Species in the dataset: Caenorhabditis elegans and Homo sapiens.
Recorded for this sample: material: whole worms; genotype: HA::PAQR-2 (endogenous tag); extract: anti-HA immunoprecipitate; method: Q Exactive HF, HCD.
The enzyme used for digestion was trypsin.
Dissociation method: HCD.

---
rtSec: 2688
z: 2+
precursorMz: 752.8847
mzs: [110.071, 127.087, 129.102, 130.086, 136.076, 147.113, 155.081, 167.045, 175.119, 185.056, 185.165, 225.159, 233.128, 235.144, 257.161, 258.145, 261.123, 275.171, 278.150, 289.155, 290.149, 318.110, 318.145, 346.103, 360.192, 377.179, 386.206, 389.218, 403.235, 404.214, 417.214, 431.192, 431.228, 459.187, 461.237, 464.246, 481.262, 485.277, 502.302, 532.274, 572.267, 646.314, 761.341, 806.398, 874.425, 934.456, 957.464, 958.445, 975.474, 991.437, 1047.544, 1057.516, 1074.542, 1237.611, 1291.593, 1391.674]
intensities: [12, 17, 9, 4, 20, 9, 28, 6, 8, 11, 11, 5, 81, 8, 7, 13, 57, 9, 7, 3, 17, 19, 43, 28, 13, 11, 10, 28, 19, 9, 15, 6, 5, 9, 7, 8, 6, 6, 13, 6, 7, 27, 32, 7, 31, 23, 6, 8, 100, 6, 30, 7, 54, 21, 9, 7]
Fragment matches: 147.113 is y1; 275.171 is y2; 404.214 is y3; 532.274 is y4; 646.314 is y5; 761.341 is y6; 874.425 is y7; 975.474 is y8; 1074.542 is y9; 1237.611 is y10; 1391.674 is y12; 431.228 is b4; 129.102 is y1-H2O; 130.086 is y1-NH3; 257.161 is y2-H2O; 258.145 is y2-NH3; 386.206 is y3-H2O; 957.464 is y8-H2O; 958.445 is y8-NH3; 1057.516 is y9-NH3; 403.235 is a4; 318.145 is internal GPY; 360.192 is internal PYV; 417.214 is internal GPYV; 461.237 is internal PYVT; 136.076 is immonium Y
Assignment: IGPYVTLDNQEQK
Conf.: very high, 99%
Next best: nothing close
Chemical formula: C66H105N17O23 | Mass error: -1.4 ppm | Matched intensity: 50% | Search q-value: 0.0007 | Protein: Dihydropyrimidine dehydrogenase [NADP(+)] (dpyd-1, Q18164) | Residues: 943-955 | Residues the ladder does not order: G2-P3